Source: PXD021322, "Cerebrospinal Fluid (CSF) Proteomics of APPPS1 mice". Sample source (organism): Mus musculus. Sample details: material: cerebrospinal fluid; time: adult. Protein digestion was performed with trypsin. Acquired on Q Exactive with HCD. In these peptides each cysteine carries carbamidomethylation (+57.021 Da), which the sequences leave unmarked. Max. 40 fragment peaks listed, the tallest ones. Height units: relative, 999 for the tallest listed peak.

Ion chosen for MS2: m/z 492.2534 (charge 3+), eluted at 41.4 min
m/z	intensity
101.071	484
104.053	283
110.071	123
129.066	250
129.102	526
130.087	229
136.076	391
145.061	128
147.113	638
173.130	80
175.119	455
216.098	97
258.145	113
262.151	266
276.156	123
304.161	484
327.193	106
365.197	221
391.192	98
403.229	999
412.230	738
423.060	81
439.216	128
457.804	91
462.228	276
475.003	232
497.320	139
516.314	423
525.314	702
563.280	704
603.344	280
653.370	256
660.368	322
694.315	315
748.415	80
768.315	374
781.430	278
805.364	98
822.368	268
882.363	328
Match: RTPGIQQMTAESR - 99%
PTMs: none; Calculated monoisotopic mass: 1473.7358 Da; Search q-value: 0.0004; Protein: Cadherin-10 (Cdh10, P70408); Position in protein: 28-40; Order not fixed by the main ion series: R1-G4
Fragment assignments:
- 101.071: Q immonium
- 104.053: M immonium
- 175.119: y1
- 262.151: y2
- 327.193: b6 2+
- 391.192: y3
- 412.230: b4
- 462.228: y4
- 497.320: a5
- 525.314: b5
- 563.280: y5
- 653.370: b6
- 694.315: y6
- 781.430: b7
- 805.364: y7-NH3
- 822.368: y7